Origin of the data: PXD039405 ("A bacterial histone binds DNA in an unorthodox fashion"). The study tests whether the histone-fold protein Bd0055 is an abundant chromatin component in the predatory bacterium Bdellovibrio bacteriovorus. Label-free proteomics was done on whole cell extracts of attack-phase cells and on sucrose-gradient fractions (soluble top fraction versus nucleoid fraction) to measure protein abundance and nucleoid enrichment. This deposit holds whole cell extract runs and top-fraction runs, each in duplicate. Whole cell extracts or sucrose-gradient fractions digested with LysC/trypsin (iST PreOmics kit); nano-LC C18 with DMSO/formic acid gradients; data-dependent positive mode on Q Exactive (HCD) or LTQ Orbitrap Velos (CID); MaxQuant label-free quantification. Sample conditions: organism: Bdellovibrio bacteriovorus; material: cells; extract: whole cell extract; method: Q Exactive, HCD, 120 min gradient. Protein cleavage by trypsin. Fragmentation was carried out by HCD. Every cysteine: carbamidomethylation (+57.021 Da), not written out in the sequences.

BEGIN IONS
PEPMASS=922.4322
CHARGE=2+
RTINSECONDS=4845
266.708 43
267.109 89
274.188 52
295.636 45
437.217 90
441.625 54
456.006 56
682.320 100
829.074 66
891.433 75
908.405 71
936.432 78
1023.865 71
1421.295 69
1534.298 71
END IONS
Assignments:
- y6, 682.32
- y8, 908.41
- b2, 267.11
- b4, 437.22
- b9, 936.43
Candidate: HEAVGVDLDPEPM(ox)AYGK 0.90
Formula: C80H122N20O28S
Calculated monoisotopic mass: 1842.8458 Da
Protein match: Methyltransferase (B9G79_13725, A0A1Z3NAQ8)
Organism: Bdellovibrio bacteriovorus
Measured neutral mass: 1842.850 Da
Order not fixed by the main ion series: H1-E2, A3-V4, G5-D9, P10-E11, P12-K17